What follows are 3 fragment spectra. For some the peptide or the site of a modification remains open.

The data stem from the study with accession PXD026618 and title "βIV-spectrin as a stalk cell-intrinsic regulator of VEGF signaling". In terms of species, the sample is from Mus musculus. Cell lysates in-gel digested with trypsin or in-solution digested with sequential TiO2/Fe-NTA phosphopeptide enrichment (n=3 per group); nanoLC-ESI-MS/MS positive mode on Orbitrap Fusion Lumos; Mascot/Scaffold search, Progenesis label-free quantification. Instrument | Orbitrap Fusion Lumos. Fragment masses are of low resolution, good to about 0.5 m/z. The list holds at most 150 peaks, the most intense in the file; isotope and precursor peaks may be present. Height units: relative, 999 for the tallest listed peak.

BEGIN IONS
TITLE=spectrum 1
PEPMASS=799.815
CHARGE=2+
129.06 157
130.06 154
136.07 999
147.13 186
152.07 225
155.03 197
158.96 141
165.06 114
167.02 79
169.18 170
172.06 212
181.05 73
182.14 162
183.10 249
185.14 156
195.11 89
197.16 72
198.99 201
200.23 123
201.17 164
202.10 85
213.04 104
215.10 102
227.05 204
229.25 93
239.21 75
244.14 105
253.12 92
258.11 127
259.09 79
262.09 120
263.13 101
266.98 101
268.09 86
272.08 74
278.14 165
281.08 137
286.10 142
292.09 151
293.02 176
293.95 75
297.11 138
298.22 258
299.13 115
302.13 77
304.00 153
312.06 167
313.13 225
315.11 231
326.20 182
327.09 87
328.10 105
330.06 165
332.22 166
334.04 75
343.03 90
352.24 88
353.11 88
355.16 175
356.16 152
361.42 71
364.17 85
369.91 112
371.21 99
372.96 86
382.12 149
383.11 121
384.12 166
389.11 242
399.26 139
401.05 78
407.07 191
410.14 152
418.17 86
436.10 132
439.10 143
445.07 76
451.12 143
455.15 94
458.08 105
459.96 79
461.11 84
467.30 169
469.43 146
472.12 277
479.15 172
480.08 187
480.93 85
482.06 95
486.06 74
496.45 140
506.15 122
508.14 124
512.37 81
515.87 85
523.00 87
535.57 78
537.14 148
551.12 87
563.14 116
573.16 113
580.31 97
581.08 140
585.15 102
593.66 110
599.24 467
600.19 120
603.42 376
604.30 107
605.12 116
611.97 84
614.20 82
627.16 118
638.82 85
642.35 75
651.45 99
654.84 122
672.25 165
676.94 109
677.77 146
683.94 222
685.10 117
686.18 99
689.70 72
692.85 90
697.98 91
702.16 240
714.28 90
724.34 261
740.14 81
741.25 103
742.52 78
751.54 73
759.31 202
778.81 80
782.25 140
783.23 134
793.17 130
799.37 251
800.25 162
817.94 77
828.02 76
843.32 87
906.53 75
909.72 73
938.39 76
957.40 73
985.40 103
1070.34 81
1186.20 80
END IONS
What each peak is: 147.13 y1 +K | 278.14 y2 +M | 407.07 y3 +E | 506.15 y4 +V | 603.42 y5 +P | 315.11 b3 +QAD | 742.52 b6 +LS(+79.97)F | 129.06 y1-H2O | 672.25 y6-H3PO4 | 759.31 y7-H3PO4 | 906.53 y8-H3PO4 | 182.14 b2-H2O | 183.10 b2-NH3 | 297.11 b3-H2O | 410.14 b4-H2O | 172.06 a2 | 604.30 y5 iso1
What it could be: {"QADLS(+79.97)FSS(+79.97)PVEMK": "55%", "QADLSFS(+79.97)S(+79.97)PVEMK": "30%", "QADLS(+79.97)FS(+79.97)SPVEMK": "10%"}
Same sequence; the site is what is uncertain.

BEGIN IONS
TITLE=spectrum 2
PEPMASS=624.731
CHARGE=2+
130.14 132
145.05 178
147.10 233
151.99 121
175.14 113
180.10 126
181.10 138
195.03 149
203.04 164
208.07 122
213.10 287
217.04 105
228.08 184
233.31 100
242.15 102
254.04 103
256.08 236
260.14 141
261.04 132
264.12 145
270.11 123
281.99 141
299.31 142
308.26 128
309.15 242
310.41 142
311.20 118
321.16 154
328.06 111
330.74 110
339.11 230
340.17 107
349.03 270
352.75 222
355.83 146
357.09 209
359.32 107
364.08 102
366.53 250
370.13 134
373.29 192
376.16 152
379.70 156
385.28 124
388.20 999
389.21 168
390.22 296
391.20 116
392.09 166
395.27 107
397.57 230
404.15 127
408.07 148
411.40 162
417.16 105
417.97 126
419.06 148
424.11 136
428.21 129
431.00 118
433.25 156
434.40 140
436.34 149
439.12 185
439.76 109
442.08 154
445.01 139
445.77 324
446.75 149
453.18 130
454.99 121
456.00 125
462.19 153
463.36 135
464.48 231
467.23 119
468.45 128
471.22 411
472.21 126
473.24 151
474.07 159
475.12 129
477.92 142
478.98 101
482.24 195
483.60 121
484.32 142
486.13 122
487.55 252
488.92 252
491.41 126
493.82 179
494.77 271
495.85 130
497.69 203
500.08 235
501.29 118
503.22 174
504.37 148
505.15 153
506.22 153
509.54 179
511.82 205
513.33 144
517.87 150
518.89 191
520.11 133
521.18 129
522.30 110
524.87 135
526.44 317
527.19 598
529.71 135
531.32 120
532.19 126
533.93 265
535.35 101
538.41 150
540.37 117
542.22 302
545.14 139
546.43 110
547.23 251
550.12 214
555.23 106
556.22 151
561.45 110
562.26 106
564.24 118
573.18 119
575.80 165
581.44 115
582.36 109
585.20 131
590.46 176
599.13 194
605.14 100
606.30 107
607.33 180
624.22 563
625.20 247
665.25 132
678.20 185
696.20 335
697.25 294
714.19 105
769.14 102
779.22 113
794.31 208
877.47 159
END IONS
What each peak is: 147.10 y1 +K | 388.20 y4 +PGS | 794.31 y8 | 145.05 b2 +GS | 454.99 b4 +ET(+79.97) | 471.22 y5-H3PO4 | 542.22 y6-H3PO4 | 696.20 y8-H3PO4 | 877.47 y9-H3PO4 | 256.08 b3-H2O | 357.09 b4-H3PO4 | 389.21 y4 iso1 | 472.21 y5-H3PO4 iso1
What it could be: {"GSET(+79.97)PGAT(+79.97)PGSK": "80%", "GS(+79.97)ETPGAT(+79.97)PGSK": "10%", "GSET(+79.97)PGATPGS(+79.97)K": "5%"}
Same sequence; the site is what is uncertain.

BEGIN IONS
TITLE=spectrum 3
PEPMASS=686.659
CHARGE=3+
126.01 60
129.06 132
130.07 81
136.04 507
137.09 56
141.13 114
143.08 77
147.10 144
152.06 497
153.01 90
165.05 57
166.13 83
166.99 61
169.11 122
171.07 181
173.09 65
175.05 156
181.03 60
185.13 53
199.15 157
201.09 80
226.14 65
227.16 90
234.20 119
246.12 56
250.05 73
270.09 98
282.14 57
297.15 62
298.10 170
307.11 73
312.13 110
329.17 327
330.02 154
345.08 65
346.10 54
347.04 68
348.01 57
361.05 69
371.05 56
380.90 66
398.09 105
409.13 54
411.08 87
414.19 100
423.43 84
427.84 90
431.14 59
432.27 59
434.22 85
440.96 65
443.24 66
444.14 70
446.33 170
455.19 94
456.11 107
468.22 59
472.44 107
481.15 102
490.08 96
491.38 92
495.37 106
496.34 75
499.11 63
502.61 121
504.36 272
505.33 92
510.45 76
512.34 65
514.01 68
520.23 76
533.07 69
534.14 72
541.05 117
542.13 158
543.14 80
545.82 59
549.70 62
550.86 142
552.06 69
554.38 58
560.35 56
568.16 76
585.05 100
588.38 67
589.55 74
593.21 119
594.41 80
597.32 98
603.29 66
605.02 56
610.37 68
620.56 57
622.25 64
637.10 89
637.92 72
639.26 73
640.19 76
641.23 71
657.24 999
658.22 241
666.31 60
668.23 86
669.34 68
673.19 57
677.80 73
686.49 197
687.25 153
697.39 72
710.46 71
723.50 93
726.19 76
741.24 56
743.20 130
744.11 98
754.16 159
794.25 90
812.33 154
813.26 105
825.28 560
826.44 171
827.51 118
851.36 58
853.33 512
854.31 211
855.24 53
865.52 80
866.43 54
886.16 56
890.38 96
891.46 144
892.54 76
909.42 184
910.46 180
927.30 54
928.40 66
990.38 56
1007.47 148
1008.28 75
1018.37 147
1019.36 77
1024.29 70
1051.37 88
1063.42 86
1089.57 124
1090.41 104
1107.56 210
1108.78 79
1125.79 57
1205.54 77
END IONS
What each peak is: 175.05 y1 +R | 329.17 y3 +PG | 597.32 y5 +TS(+79.97) | 1007.47 y9 | 504.36 y9 2+ | 1205.54 y11 +PT | 414.19 b4 | 542.13 b5 +Q | 657.24 b6 +D | 754.16 b7 +P | 853.33 b8 +V | 1051.37 b10 +PT | 312.13 y3-NH3 | 398.09 y4-H3PO4 | 741.24 y7-H3PO4 | 812.33 y8-H3PO4 | 909.42 y9-H3PO4 | 1107.56 y11-H3PO4 | 639.26 b6-H2O | 129.06 a1 | 825.28 a8 | 658.22 b6 iso1 | 813.26 y8-H3PO4 iso1 | 854.31 b8 iso1 | 1008.28 y9 iso1
What it could be: {"RAGEQDPVPTPAELTS(+79.97)PGR": "95%"}
Matched intensity: 32%